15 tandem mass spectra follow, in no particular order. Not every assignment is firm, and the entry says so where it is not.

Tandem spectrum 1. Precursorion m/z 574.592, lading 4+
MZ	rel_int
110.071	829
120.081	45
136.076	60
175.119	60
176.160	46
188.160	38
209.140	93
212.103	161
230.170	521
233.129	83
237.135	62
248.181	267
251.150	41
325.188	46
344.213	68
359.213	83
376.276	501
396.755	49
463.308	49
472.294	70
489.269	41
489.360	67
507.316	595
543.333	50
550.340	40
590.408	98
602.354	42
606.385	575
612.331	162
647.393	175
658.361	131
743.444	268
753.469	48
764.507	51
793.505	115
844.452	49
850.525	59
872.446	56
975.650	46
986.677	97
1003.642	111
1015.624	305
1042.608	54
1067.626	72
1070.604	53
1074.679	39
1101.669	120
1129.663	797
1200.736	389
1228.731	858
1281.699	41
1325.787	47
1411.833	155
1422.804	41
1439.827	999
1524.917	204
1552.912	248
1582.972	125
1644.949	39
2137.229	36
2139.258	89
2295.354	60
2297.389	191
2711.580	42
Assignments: y1 = 376.276; y2 = 507.316; y3 = 606.385; y4 = 743.444; y7 = 1067.626; b1 = 359.213; b2 = 472.294; b3 = 543.333; b4 = 658.361; b5 = 1015.624; b6 = 1129.663; b7 = 1228.731; b8 = 1325.787; b9 = 1439.827; b10 = 1552.912; b9-NH3 = 1422.804; a6 = 1101.669; a7 = 1200.736; a9 = 1411.833; a10 = 1524.917; precursor = 2295.354; int. HV-CO = 209.140; int. PN = 212.103; int. HV = 237.135; int. LH = 251.150; int. PNL = 325.188; immonium H = 110.071; intact tag = 230.170
Interpretation: (tmt)-ELADK(tmt)NVPNLHVMK(tmt), probability 0.99

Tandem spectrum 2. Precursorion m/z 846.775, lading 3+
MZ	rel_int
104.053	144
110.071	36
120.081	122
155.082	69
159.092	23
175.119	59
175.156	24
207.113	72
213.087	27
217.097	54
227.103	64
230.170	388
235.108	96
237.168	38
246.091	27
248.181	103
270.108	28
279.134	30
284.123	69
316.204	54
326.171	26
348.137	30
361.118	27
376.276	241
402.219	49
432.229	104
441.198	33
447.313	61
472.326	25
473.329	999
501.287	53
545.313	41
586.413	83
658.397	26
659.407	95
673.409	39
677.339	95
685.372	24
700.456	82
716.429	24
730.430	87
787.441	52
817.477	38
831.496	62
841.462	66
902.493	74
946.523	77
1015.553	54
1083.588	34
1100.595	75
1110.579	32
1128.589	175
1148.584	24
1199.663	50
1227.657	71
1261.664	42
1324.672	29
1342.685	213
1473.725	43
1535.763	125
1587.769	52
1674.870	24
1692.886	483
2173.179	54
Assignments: y1 = 376.276; y2 = 473.329; y2^2 = 237.168; y3 = 586.413; y4 = 700.456; y5 = 831.496; y6 = 946.523; y16 = 2173.179; b2 = 235.108; b2-H2O = 217.097; b3-H2O = 348.137; a2 = 207.113; int. EGP = 284.123; int. PEV = 326.171; int. DMN = 361.118; int. PEVD = 441.198; int. PGFK(tmt) = 659.407; int. PGFK(tmt)G = 716.429; immonium M = 104.053; immonium F = 120.081; intact tag = 230.170
Interpretation: FSMPGFK(tmt)GEGPEVDMNLPK(tmt), probability 0.90

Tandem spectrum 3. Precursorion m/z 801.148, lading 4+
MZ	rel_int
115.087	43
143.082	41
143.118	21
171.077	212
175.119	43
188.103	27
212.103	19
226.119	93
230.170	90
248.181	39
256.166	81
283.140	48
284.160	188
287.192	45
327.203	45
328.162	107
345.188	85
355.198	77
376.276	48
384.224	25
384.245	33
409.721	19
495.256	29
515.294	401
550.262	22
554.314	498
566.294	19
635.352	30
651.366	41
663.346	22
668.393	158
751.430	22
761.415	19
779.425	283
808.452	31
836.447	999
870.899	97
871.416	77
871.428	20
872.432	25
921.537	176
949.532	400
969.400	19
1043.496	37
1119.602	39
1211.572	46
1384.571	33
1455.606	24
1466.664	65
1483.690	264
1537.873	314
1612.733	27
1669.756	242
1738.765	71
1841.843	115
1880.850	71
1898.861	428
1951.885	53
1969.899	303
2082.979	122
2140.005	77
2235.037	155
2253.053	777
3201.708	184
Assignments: y1 = 175.119; y3 = 345.188; y5 = 515.294; y9 = 871.428; y15 = 1483.690; y16 = 1612.733; y17 = 1669.756; y18^2 = 870.899; y19 = 1841.843; y20 = 1898.861; y21 = 1969.899; y22 = 2082.979; y23 = 2140.005; y24 = 2253.053; b1 = 287.192; b2 = 384.245; b4 = 554.314; b5 = 651.366; b6 = 779.425; b7 = 836.447; b8 = 949.532; b10 = 1119.602; y3-NH3 = 328.162; y15-NH3 = 1466.664; y20-H2O = 1880.850; y21-H2O = 1951.885; y24-H2O = 2235.037; b6-H2O = 761.415; a6 = 751.430; a7 = 808.452; a8 = 921.537; int. P(ox)G-CO = 143.082; int. P(ox)G = 171.077; int. NP = 212.103; int. PQ = 226.119; int. GPQ = 283.140; int. GLP(ox) = 284.160; int. P(ox)GLA = 355.198; int. PP(ox)GPQG = 550.262; int. P(ox)GPQGL = 566.294; intact tag = 230.170
Interpretation: (tmt)-GPP(ox)GPQGLP(ox)GLAGTAGEP(ox)GRDGNPGSDGLP(ox)GR, probability 0.70

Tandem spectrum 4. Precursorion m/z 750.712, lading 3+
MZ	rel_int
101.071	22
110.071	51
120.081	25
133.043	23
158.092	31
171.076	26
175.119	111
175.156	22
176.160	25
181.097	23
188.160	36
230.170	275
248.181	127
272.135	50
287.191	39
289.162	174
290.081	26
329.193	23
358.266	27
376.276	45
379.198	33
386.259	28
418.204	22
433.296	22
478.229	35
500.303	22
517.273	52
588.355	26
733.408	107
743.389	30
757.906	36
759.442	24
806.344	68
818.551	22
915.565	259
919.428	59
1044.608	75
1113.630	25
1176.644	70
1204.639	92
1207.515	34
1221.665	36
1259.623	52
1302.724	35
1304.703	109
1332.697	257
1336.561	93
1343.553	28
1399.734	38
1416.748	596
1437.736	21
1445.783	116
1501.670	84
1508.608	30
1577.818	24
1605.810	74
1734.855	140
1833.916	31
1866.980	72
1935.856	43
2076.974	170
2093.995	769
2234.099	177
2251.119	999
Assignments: y1 = 175.119; y2 = 289.162; y11 = 1445.783; b2 = 290.081; b14 = 1734.855; y1-NH3 = 158.092; y2-NH3 = 272.135; y12-H2O^2 = 757.906; a1 = 133.043; intact tag = 230.170
Interpretation: C(cam)EVTEVSK(tmt)LDGEASINNR, probability 0.35

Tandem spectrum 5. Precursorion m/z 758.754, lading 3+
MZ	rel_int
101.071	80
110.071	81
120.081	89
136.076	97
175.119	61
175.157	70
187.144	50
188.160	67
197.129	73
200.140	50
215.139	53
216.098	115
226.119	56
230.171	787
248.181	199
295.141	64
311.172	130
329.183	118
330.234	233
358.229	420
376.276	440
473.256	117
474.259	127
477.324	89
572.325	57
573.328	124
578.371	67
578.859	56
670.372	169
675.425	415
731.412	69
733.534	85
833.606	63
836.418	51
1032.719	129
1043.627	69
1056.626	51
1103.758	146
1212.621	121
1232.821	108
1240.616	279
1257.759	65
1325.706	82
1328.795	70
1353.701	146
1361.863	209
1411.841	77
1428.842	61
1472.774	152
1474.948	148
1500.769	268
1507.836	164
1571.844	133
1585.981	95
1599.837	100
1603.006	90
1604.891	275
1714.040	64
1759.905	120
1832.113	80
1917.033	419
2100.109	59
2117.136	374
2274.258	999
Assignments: y1 = 376.276; y2 = 477.324; y3 = 578.371; y4 = 675.425; y11 = 1507.836; y12 = 1604.891; y15 = 1917.033; b1 = 358.229; b4 = 670.372; b9 = 1240.616; b10 = 1353.701; b11 = 1500.769; b12 = 1599.837; a1 = 330.234; a9 = 1212.621; a10 = 1325.706; a11 = 1472.774; a12 = 1571.844; precursor = 2274.258; immonium Q = 101.071; immonium F = 120.081; intact tag = 230.171
Interpretation: (tmt)-QPSQPPPQEIFVPTTK(tmt) with a sodium ion in place of a proton (+21.982 Da) (unlocalised), probability 0.90

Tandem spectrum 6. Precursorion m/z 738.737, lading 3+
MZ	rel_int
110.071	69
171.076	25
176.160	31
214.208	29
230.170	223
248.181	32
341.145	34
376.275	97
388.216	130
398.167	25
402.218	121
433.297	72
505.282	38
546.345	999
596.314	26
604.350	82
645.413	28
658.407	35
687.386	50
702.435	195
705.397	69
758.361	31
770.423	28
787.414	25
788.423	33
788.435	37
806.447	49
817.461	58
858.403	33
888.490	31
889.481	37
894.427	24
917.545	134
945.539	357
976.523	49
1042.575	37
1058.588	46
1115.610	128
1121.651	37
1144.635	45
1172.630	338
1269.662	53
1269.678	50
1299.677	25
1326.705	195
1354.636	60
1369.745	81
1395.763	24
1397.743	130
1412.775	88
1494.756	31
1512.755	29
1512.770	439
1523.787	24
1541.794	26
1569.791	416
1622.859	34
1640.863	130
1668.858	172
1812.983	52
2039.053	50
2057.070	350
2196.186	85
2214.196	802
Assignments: y1 = 376.275; y2 = 433.297; y3 = 546.345; y4 = 645.413; y5 = 702.435; y6 = 817.461; y7 = 888.490; y9 = 1042.575; y12 = 1269.662; y15 = 1812.983; b2 = 402.218; b5 = 945.539; b6 = 1058.588; b7 = 1115.610; b8 = 1172.630; b9 = 1269.678; b10 = 1326.705; b11 = 1397.743; b12 = 1512.770; b13 = 1569.791; b14 = 1668.858; b12-H2O = 1494.756; a5 = 917.545; a8 = 1144.635; a11 = 1369.745; a13 = 1541.794; a14 = 1640.863; precursor = 2214.196; int. P(ox)G = 171.076; int. PGAD = 341.145; int. PGADG = 398.167; intact tag = 230.170
Interpretation: (tmt)-GDK(tmt)GEP(ox)GGPGADGVP(ox)GK(tmt), probability 0.75

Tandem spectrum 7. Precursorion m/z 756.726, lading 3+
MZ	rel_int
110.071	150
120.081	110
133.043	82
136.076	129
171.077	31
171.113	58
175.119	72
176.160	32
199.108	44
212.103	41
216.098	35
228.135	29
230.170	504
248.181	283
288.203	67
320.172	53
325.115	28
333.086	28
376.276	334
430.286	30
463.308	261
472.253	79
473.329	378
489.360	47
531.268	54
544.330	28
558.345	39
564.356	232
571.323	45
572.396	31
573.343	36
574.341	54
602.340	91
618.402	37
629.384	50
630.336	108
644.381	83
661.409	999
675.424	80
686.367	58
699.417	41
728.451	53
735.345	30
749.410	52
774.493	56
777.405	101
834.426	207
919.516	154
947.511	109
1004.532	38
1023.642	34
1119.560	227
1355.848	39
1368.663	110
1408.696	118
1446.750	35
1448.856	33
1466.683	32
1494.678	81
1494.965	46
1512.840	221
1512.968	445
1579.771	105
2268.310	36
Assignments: y1 = 376.276; y2 = 463.308; y3 = 564.356; y4 = 661.409; y5 = 774.493; b2 = 320.172; b4 = 531.268; b5 = 630.336; b6 = 777.405; b7 = 834.426; b8 = 947.511; b9 = 1004.532; b10 = 1119.560; b13 = 1494.678; y4-NH3 = 644.381; a5 = 602.340; a6 = 749.410; a8 = 919.516; a13 = 1466.683; int. GI = 171.113; int. PT = 199.108; int. PN = 212.103; int. TN = 216.098; int. NL = 228.135; int. GDC(cam) = 333.086; immonium F = 120.081; immonium C(cam) = 133.043; immonium Y = 136.076; intact tag = 230.170
Interpretation: RYPNVFGIGDC(cam)TNLPTSK(tmt), probability 0.99

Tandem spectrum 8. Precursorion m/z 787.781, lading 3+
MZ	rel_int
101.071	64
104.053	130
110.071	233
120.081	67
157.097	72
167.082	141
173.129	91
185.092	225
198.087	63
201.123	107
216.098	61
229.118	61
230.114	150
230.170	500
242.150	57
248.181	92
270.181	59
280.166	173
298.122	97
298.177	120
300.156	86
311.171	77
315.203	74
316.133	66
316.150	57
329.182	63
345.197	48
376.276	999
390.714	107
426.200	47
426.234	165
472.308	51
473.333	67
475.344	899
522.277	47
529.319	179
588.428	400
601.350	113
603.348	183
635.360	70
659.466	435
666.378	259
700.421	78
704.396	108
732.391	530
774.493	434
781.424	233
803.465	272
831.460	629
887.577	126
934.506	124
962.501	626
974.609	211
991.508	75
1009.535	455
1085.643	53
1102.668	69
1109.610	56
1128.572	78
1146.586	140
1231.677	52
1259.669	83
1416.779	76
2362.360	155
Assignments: y1 = 376.276; y2 = 475.344; y3 = 588.428; y4 = 659.466; y5 = 774.493; y6 = 887.577; y7 = 974.609; y8 = 1102.668; y11^2 = 700.421; b3 = 603.348; b4 = 732.391; b5 = 831.460; b6 = 962.501; b8 = 1146.586; b9 = 1259.669; y8-NH3 = 1085.643; b8-H2O = 1128.572; a4 = 704.396; a5 = 803.465; a6 = 934.506; a9 = 1231.677; int. PS-CO = 157.097; int. PS-H2O = 167.082; int. SI-CO = 173.129; int. PS = 185.092; int. QS-H2O = 198.087; int. SI = 201.123; int. QS = 216.098; int. EV = 229.118; int. IQ = 242.150; int. PSI-H2O = 280.166; int. MPS-H2O = 298.122; int. PSI = 298.177; int. LDA = 300.156; int. SIQ-H2O = 311.171; int. MPS = 316.133; int. SLD = 316.150; int. SIQ = 329.182; int. PSIQ = 426.234; int. NK(tmt) = 472.308; int. NK(tmt)E = 601.350; immonium Q = 101.071; immonium M = 104.053; intact tag = 230.170
Interpretation: MNK(tmt)EVMPSIQSLDALVK(tmt), probability 0.99

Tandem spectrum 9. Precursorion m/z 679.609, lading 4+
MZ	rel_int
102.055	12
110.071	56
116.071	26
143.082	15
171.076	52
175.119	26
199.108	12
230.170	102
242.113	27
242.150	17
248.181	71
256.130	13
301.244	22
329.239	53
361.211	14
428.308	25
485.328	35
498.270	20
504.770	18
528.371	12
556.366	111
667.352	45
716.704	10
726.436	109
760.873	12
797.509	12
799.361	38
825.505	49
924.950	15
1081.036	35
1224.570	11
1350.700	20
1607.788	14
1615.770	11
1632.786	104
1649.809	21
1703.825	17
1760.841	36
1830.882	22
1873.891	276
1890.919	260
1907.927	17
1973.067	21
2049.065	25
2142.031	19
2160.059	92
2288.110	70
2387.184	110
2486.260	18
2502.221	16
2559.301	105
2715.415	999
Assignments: y1 = 175.119; y7 = 667.352; y10^2 = 504.770; y13 = 1350.700; y16 = 1649.809; y19 = 1890.919; y22 = 2160.059; y24 = 2288.110; b1 = 329.239; b2 = 428.308; b3 = 485.328; b4 = 556.366; b6 = 726.436; b7 = 825.505; b19 = 2049.065; y16-NH3 = 1632.786; y17-NH3 = 1703.825; y18-NH3 = 1760.841; y19-NH3 = 1873.891; y22-H2O = 2142.031; a1 = 301.244; a4 = 528.371; a7 = 797.509; precursor = 2715.415; int. P(ox)G-CO = 143.082; int. P(ox)G = 171.076; int. GAP(ox) = 242.113; immonium E = 102.055; intact tag = 230.170
Interpretation: (tmt)-VVGAP(ox)GVP(ox)GAP(ox)GERGEQGRP(ox)GPAGPR, probability 0.35

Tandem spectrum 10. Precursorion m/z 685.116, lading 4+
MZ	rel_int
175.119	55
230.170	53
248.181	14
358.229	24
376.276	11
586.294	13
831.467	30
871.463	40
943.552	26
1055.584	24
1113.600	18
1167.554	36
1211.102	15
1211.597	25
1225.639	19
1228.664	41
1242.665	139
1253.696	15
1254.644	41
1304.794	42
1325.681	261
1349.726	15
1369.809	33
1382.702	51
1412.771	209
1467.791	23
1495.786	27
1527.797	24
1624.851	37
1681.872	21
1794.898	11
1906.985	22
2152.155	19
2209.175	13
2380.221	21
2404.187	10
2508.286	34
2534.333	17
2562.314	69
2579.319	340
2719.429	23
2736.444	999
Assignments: y1 = 175.119; y6 = 586.294; y7 = 943.552; y20^2 = 1113.600; y22 = 2380.221; b2 = 358.229; b17 = 1794.898; b18 = 2152.155; b19 = 2209.175; intact tag = 230.170
Interpretation: (tmt)-GAPGNRGFP(ox)GQDGLAGPK(tmt)GAPGER, probability 0.15; (tmt)-GAP(ox)GNRGFPGQDGLAGPK(tmt)GAPGER, probability 0.15; (tmt)-GAPGNRGFPGQDGLAGP(ox)K(tmt)GAPGER, probability 0.10

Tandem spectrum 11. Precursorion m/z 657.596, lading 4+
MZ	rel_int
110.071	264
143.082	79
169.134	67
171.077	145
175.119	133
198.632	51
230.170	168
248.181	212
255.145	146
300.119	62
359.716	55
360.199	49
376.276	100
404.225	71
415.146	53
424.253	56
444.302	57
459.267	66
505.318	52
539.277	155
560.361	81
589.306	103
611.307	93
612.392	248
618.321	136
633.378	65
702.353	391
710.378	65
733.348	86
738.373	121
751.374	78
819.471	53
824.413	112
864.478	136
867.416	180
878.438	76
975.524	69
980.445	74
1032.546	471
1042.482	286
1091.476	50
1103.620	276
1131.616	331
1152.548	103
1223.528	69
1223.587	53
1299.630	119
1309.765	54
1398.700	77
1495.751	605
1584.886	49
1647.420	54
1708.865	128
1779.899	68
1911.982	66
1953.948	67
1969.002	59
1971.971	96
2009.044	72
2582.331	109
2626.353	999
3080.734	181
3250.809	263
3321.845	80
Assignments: y1 = 175.119; y6 = 618.321; y7 = 733.348; y10 = 1042.482; y12 = 1299.630; y13 = 1398.700; y14 = 1495.751; y17 = 1708.865; y18 = 1779.899; b7 = 975.524; b8 = 1032.546; b9 = 1131.616; b13 = 1584.886; b17 = 2009.044; y2-NH3 = 255.145; a9 = 1103.620; precursor = 2626.353; int. PDDS = 415.146; intact tag = 230.170
Interpretation: (tmt)-RVC(cam)TTAGGVPVTRPPDDSTSAPR at M+1, probability 0.99

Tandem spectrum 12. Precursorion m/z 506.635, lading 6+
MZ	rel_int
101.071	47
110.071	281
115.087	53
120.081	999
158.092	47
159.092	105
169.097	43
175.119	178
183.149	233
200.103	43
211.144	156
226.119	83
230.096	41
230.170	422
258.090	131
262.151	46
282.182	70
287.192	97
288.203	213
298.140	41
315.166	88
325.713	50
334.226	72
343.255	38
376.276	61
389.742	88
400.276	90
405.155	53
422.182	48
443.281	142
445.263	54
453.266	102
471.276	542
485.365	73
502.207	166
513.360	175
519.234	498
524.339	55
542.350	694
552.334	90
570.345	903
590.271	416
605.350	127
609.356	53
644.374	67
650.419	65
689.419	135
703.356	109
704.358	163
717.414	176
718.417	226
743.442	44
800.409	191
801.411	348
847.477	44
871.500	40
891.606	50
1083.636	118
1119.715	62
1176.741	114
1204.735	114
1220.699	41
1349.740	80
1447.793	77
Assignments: y1 = 376.276; y4 = 891.606; y6 = 1119.715; b8 = 1083.636; b9 = 1220.699; b10 = 1349.740; immonium Q = 101.071; immonium H = 110.071; intact tag = 230.170
Interpretation: (tmt)-RLEAELAAHEPAIQGVLDTGK(tmt)K(tmt) at M+1, probability 0.70

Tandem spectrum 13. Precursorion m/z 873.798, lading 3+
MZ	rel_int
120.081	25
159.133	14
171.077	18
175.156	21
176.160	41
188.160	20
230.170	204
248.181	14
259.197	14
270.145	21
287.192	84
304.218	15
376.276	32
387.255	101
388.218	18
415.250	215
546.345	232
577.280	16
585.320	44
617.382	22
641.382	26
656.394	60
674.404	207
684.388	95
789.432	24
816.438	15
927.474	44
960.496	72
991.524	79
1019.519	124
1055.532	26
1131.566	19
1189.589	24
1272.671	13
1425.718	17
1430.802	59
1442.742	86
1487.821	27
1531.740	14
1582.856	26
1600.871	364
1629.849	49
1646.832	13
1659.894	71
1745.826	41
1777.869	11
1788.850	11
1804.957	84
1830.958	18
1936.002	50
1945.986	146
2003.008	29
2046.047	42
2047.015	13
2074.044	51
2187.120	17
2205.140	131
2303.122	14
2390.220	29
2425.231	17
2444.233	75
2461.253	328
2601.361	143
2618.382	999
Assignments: y1 = 376.276; y3 = 546.345; y4 = 617.382; y5 = 674.404; y6 = 789.432; y8 = 960.496; y10 = 1430.802; y11 = 1487.821; y12 = 1600.871; y14 = 1804.957; y15 = 1936.002; y18 = 2205.140; b1 = 287.192; b2 = 415.250; b4 = 585.320; b5 = 684.388; b8 = 1019.519; b10 = 1189.589; b12 = 1659.894; b14 = 1830.958; b15 = 1945.986; b16 = 2003.008; b17 = 2074.044; y12-H2O = 1582.856; a1 = 259.197; a2 = 387.255; a5 = 656.394; a8 = 991.524; a17 = 2046.047; int. P(ox)G = 171.077; int. P(ox)GV = 270.145; int. P(ox)GP(ox)K(tmt) = 641.382; immonium F = 120.081; intact tag = 230.170
Interpretation: (tmt)-GQP(ox)GVMGFP(ox)GP(ox)K(tmt)GNDGAP(ox)GK(tmt), probability 0.75

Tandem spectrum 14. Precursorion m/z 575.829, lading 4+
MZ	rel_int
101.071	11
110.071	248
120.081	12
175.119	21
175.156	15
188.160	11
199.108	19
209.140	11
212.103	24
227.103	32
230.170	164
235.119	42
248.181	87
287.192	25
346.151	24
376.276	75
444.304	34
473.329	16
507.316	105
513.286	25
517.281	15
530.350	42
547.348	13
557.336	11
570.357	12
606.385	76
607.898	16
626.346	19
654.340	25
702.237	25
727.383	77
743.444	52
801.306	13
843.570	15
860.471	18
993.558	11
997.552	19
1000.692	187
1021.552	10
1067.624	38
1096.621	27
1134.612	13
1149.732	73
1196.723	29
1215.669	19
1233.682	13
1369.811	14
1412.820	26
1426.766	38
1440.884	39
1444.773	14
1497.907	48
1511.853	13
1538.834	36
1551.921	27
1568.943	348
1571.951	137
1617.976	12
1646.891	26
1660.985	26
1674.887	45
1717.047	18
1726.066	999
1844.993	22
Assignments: y1 = 376.276; y2 = 507.316; y3 = 606.385; y4 = 743.444; y7 = 1067.624; b2 = 235.119; b8 = 1134.612; b9 = 1233.682; b11 = 1444.773; b3-H2O = 346.151; b9-H2O = 1215.669; b11-H2O = 1426.766; immonium H = 110.071; intact tag = 230.170
Interpretation: HPELADK(tmt)NVPNLHVMK(tmt), probability 0.99

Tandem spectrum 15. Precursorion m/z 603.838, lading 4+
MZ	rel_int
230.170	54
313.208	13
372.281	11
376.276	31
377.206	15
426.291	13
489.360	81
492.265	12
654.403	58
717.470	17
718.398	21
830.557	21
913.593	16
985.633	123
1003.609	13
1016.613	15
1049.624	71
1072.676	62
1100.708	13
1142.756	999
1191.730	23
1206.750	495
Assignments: y1 = 376.276; y2 = 489.360; y4 = 717.470; y5 = 830.557; intact tag = 230.170
Interpretation: (tmt)-LRQTTGLMEYC(cam)LEVIK(tmt), probability 0.80

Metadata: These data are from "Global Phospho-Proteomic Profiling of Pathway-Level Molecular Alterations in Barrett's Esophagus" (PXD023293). The sample was prepared from Homo sapiens. Peptides were produced with trypsin as the protease. These spectra were measured on Q Exactive HF-X. Peaks come from MaxQuant's processed lists, in which most multiply charged fragments are given as 1+.